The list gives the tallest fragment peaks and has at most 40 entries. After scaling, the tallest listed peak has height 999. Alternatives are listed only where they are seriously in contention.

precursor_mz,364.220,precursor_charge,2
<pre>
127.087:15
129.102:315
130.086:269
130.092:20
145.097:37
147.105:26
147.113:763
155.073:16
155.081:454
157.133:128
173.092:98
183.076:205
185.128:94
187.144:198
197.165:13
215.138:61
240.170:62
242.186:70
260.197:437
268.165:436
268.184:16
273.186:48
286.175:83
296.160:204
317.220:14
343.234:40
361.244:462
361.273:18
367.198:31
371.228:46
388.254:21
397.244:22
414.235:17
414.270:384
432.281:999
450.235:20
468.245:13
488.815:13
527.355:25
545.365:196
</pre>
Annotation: 432.28: y4; 147.11: y1; 361.24: y3; 155.08: a2; 260.20: y2; 268.17: a3; 414.27: y4-H2O; 129.10: y1-H2O; 130.09: y1-NH3; 183.08: b2; 296.16: b3; 187.14: int(TL-CO); 545.37: y5; 157.13: int(AL-CO); 173.09: int(AT); 185.13: int(AL); 286.18: int(LAT); 242.19: y2-H2O; 215.14: int(TL); 273.19: y5(2+); 343.23: y3-H2O; 145.10: int(AT-CO); 367.20: b4; 527.36: y5-H2O; 450.24: b5-H2O; 468.25: b5
Sequences that fit: {"[Gln->pyro-Glu]-QALATLK": 0.70, "[Gln->pyro-Glu]-QLAATLK": 0.05}
Two adjacent residues could be the other way round.
Neutral mass: 726.425 Da

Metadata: Sample species: Marchantia polymorpha. The protease used was trypsin. Acquisition details: instrument Orbitrap Exploris 480, fragmentation HCD.